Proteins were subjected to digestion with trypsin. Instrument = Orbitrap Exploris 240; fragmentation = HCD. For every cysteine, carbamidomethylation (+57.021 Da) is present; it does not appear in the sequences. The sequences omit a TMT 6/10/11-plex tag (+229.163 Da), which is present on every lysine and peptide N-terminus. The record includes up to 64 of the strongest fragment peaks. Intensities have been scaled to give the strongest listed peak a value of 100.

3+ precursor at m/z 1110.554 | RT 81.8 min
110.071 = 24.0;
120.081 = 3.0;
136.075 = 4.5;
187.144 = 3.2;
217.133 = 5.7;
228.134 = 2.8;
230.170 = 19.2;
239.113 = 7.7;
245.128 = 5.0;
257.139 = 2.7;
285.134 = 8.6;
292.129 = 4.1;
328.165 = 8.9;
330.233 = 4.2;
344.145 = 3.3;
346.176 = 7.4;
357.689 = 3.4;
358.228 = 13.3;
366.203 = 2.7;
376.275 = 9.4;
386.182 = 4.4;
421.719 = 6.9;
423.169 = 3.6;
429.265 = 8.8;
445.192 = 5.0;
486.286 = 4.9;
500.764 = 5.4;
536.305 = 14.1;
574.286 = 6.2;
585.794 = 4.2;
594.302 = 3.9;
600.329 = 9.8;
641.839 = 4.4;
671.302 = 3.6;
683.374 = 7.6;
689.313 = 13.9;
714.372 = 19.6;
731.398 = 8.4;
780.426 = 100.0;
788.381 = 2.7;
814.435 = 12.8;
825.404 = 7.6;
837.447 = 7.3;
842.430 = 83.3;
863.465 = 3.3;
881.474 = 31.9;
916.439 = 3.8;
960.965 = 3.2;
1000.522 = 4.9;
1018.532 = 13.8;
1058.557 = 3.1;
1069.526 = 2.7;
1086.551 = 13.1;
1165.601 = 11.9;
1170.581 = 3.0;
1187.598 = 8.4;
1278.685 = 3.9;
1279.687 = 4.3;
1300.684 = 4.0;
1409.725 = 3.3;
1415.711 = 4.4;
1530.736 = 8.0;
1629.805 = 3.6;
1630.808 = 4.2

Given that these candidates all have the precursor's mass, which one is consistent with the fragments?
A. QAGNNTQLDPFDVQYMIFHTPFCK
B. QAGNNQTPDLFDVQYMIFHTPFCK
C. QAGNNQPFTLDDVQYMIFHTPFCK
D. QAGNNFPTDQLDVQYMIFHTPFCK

Answer: C, QAGNNQPFTLDDVQYMIFHTPFCK.

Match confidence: near certain
Fragment matches:
  110.07 imm(H)
  120.08 imm(F)
  136.08 imm(Y)
  217.13 internal PF-CO
  228.13 internal VQ
  230.17 cleaved tag
  239.11 internal HT
  245.13 internal PF
  257.14 internal FH-CO
  285.13 internal FH
  292.13 internal QY
  328.17 internal PFT-H2O
  330.23 a1
  344.15 internal LDD
  346.18 internal PFT
  358.23 b1
  376.28 y1
  386.18 internal FHT
  423.17 internal QYM
  429.27 b2
  445.19 internal TLDD
  486.29 b3
  500.76 y6-H2O++
  536.31 y2
  574.29 internal PFTLD
  600.33 b4
  683.37 y3
  689.31 internal PFTLDD
  714.37 b5
  780.43 y4
  814.44 a6
  825.40 b6-NH3
  842.43 b6
  863.47 y5-H2O
  881.47 y5
  1000.52 y6-H2O
  1018.53 y6
  1058.56 a8
  1069.53 b8-NH3
  1086.55 b8
  1165.60 y7
  1170.58 b9-NH3
  1187.60 b9
  1278.69 y8
  1279.69 y8 isotope
  1300.68 b10
  1409.73 y9
  1415.71 b11
  1530.74 b12
  1629.81 b13
  1630.81 b13 isotope